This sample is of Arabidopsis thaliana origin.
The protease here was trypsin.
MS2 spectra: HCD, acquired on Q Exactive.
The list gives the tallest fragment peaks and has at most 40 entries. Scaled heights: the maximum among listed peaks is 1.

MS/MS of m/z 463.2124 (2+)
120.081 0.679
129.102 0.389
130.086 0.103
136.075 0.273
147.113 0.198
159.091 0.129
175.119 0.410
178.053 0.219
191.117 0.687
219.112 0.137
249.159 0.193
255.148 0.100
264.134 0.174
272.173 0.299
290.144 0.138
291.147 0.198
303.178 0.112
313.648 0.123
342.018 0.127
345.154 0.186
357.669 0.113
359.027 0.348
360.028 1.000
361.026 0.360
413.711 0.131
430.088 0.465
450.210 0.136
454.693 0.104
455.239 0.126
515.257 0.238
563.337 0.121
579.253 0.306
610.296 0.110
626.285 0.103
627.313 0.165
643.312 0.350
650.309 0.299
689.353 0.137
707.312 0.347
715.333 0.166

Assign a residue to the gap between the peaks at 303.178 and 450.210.
The interval measures 147.032 and matches methionine (M) with oxidation, residue mass 147.035.

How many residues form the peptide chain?
Its length is 8 residues.

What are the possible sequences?
AFQEM(+15.99)GAR
Assignment confidence: 0.99

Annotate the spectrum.
175.119  y1
303.178  y3
450.210  y4
579.253  y5
707.312  y6
219.112  b2
515.257  y5-CH4SO
643.312  y6-CH4SO
345.154  y6-H2O++
191.117  a2
120.081  imm. F

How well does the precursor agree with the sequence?
Calculation gives m/z 463.2135, hence an error of -2.3 ppm.